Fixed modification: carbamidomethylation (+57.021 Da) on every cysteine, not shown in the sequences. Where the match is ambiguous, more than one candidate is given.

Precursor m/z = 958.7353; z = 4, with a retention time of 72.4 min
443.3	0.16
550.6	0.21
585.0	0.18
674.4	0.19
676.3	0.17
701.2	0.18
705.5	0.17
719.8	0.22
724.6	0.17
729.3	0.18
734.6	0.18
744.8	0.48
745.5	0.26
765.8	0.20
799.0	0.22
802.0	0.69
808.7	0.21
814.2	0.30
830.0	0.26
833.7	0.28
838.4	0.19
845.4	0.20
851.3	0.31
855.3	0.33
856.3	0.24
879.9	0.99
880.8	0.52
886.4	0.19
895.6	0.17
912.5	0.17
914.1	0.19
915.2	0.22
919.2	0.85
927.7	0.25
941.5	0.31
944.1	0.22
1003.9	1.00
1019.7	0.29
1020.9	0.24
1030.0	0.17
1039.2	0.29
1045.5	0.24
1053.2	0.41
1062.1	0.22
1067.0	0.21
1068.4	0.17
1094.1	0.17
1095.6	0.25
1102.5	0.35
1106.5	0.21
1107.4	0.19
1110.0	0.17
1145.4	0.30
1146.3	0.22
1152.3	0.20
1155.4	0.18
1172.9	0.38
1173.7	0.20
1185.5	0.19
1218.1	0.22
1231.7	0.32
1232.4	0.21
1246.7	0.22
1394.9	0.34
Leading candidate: AALNHGFEIAETDSSALVTFGVIPTEPNTGFGYLHR
ID confidence: 0.90
Close rivals: none
Formula: C173H259N45O54
Precursor mass error: +5.7 ppm
Backbone bonds with an ion: 7 of 35
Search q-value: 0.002
Protein: Mannose-1-phosphate guanylyltransferase (H641_06955, U1EWD7)
Location: 123-158
Organism: Cutibacterium granulosum
Order not shown by the fragments: A1-D13, T19-G21, V22-I23, P24-R36
Assignments:
m/z 1003.9: y18 2+
m/z 1053.2: y19 2+
m/z 1172.9: b23 2+
m/z 1145.4: y21 2+
m/z 1067.0: b21 2+
m/z 1232.4: y23 2+
m/z 914.1: b18 2+
m/z 1110.0: y20 2+

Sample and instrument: The specimen is from Cutibacterium granulosum DSM 20700. Digestion: trypsin. Spectra from Orbitrap Fusion Lumos, fragmentation method CID. Fragment masses are of low resolution, good to about 0.5 m/z.